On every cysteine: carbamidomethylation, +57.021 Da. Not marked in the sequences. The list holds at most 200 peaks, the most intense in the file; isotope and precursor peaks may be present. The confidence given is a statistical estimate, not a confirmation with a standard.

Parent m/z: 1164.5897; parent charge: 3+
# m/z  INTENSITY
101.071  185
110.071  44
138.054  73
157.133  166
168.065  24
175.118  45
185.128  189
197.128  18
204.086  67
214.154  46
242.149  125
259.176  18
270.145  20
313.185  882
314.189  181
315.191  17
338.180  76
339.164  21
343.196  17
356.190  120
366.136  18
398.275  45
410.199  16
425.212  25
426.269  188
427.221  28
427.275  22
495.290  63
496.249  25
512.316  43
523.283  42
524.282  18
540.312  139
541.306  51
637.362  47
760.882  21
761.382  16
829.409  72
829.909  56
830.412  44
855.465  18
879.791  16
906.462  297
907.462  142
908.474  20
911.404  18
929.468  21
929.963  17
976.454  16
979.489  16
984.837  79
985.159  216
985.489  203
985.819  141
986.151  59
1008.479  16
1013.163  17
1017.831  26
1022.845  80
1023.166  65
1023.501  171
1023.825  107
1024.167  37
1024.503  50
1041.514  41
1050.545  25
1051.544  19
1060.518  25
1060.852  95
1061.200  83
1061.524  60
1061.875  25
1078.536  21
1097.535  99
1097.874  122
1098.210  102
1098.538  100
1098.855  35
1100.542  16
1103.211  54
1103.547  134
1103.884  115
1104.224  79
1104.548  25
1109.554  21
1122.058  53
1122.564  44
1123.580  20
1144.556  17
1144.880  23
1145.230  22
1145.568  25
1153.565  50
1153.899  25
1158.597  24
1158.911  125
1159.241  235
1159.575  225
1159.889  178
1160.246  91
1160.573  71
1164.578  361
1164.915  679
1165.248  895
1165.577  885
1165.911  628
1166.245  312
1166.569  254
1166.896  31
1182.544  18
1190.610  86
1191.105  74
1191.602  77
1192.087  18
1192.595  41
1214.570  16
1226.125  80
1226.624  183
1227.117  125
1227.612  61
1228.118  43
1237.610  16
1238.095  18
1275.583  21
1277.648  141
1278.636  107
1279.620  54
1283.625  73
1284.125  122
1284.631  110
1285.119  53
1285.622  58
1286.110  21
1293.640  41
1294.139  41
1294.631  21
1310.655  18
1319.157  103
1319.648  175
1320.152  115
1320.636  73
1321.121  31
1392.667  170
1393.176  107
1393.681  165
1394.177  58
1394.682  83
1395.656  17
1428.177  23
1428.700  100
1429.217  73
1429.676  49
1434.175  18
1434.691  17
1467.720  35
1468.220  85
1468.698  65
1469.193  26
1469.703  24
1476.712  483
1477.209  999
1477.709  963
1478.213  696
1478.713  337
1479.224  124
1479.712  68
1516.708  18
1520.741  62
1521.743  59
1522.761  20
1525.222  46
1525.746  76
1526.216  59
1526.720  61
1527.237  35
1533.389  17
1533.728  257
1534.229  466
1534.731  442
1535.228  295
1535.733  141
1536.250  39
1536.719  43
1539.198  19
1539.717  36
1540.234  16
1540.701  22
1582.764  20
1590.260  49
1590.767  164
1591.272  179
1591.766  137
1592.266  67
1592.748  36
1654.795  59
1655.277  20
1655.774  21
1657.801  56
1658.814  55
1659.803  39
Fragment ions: 175.118 y1 | 338.180 y2 | 425.212 y3 | 496.249 y4 | 906.462 y8 | 1190.610 y11 | 1277.648 y12 | 1392.667 y13 | 1520.741 y14 | 760.882 y14(2+) | 1657.801 y15 | 829.409 y15(2+) | 929.468 y17(2+) | 1078.536 y20(2+) | 1122.058 y21(2+) | 1226.125 y23(2+) | 1283.625 y24(2+) | 1319.157 y25(2+) | 1428.177 y27(2+) | 1476.712 y28(2+) | 1533.728 y29(2+) | 1590.260 y30(2+) | 1103.211 y31(3+) | 185.128 b2 | 313.185 b3 | 426.269 b4 | 540.312 b5 | 637.362 b6 | 855.465 b8 | 1041.514 b10 | 1050.545 b20(2+) | 1293.640 b25(2+) | 1467.720 y28-H2O(2+) | 1468.220 y28-NH3(2+) | 1525.222 y29-NH3(2+) | 523.283 b5-NH3 | 1023.501 b10-H2O | 1525.746 b30-NH3(2+) | 157.133 a2 | 398.275 a4 | 512.316 a5 | 1158.597 prec-H2O(3+) | 1158.911 prec-NH3(3+) | 1164.578 prec(3+) | 214.154 int. IQ-CO | 242.149 int. IQ | 343.196 int. AIAS | 356.190 int. QIN | 101.071 imm(Q) | 110.071 imm(H) | 314.189 b3 iso1 | 315.191 b3 iso2 | 427.275 b4 iso1 | 524.282 b5-NH3 iso1 | 761.382 y14(2+) iso1 | 829.909 y15(2+) iso1 | 830.412 y15(2+) iso2 | 907.462 y8 iso1 | 929.963 y17(2+) iso1 | 1024.503 b10-H2O iso1 | 1103.547 y31(3+) iso1 | 1103.884 y31(3+) iso2 | 1104.224 y31(3+) iso3 | 1122.564 y21(2+) iso1 | 1159.241 prec-NH3(3+) iso1 | 1159.575 prec-NH3(3+) iso2 | 1164.915 prec(3+) iso1 | 1165.248 prec(3+) iso2 | 1165.577 prec(3+) iso3 | 1226.624 y23(2+) iso1 | 1227.117 y23(2+) iso2 | 1227.612 y23(2+) iso3 | 1284.125 y24(2+) iso1 | 1284.631 y24(2+) iso2 | 1294.139 b25(2+) iso1 | 1294.631 b25(2+) iso2 | 1319.648 y25(2+) iso1 | 1320.152 y25(2+) iso2 | 1393.681 y13 iso1 | 1394.682 y13 iso2 | 1477.209 y28(2+) iso1 | 1477.709 y28(2+) iso2 | 1478.213 y28(2+) iso3 | 1521.743 y14 iso1 | 1534.229 y29(2+) iso1 | 1534.731 y29(2+) iso2 | 1535.228 y29(2+) iso3 | 1590.767 y30(2+) iso1 | 1591.272 y30(2+) iso2 | 1591.766 y30(2+) iso3 | 1658.814 y15 iso1 | 1659.803 y15 iso2
First choice: AIQINPAFADAHSNLASIHKDSGNIPEAIASYR
Match probability: 99%
Formula: C153H239N45O49 | Precursor mass error: -3.5 ppm | Matched intensity: 69% | From protein: UDP-N-acetylglucosamine--peptide N-acetylglucosaminyltransferase 110 kDa subunit (OGT, O15294) | Residues: 421-453 | Measured neutral mass: 3490.747 Da | Order taken from the database: A1-I2, A7-F8, A11-H12, N14-A16, S17-I18, G23-I25, P26-I29

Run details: The biological source of the sample is Homo sapiens. Experimental condition: extract: whole proteome; method: triplex SILAC (light/medium/heavy), basic reversed-phase fractionation, Q Exactive; silac mix: light lenalidomide 1 uM, medium lenalidomide 10 uM, heavy DMSO; fraction: 19. The digesting enzyme was trypsin. Precursors were fragmented using HCD.